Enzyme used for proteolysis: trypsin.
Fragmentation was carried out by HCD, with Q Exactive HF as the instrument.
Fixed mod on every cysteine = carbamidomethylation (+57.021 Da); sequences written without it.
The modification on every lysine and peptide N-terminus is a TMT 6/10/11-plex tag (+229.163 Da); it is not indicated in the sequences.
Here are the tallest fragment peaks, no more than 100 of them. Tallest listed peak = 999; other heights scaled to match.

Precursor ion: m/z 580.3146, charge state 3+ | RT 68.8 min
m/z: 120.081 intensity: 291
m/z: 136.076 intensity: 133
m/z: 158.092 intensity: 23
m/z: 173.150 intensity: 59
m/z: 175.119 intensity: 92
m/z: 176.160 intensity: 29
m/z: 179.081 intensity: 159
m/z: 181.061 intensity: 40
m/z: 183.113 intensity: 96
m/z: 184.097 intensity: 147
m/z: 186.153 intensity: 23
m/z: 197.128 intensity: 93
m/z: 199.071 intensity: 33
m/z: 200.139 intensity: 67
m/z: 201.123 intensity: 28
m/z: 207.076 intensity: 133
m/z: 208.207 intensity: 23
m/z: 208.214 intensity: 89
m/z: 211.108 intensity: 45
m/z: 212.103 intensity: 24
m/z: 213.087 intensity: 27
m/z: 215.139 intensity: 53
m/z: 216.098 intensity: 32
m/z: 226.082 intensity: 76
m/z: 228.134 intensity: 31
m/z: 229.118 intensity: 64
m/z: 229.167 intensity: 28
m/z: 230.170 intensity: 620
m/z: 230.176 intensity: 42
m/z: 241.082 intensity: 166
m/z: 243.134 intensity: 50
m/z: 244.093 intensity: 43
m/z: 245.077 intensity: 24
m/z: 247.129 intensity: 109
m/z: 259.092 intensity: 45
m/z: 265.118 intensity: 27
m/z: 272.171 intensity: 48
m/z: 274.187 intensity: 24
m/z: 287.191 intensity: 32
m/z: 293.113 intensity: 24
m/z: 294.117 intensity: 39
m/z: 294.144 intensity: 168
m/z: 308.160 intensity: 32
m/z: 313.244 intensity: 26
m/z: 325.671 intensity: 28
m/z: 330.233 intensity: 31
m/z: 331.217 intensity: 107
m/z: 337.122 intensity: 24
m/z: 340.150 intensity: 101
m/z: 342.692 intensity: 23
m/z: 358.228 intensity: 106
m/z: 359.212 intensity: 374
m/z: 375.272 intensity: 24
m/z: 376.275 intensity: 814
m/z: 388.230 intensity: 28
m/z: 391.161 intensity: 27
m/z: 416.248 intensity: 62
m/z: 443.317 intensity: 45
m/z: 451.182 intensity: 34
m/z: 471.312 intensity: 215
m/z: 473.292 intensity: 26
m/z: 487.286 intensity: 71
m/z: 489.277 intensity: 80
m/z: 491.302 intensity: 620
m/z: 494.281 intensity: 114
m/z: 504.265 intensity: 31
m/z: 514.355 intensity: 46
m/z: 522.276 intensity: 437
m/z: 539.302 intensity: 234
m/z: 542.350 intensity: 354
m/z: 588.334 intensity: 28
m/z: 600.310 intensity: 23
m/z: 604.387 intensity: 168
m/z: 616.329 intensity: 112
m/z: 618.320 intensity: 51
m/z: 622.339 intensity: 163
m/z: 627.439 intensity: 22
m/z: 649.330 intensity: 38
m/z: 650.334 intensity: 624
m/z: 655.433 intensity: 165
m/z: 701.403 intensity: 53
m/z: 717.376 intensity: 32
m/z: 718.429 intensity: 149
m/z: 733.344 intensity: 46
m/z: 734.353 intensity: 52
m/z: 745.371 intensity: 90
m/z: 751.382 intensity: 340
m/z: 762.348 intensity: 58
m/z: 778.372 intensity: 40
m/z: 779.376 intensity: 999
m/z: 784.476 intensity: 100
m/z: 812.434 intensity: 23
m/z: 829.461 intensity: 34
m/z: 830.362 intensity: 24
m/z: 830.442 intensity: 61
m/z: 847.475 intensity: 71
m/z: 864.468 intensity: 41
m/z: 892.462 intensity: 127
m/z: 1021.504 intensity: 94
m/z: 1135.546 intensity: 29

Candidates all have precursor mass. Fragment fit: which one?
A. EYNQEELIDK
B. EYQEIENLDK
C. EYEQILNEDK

B: EYQEIENLDK.

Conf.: very strong, 99%
Explained peaks:
779.376 → b4
376.275 → y1
650.334 → b3
491.302 → y2
230.170 → intact tag
522.276 → b2
359.212 → b1
751.382 → a4
604.387 → y3
622.339 → a3
718.429 → y4
136.076 → imm(Y)
892.462 → b5
494.281 → a2
331.217 → a1
1021.504 → b6
226.082 → int. EN-H2O
847.475 → y5
200.139 → int. NL-CO
229.118 → int. LD
830.442 → y5-NH3
762.348 → b4-NH3
701.403 → y4-NH3
215.139 → int. EI-CO
243.134 → int. EI
244.093 → int. EN
864.468 → a5
829.461 → y5-H2O
216.098 → int. EN-CO
504.265 → b2-H2O
228.134 → int. NL
1135.546 → b7
201.123 → int. LD-CO
473.292 → y2-H2O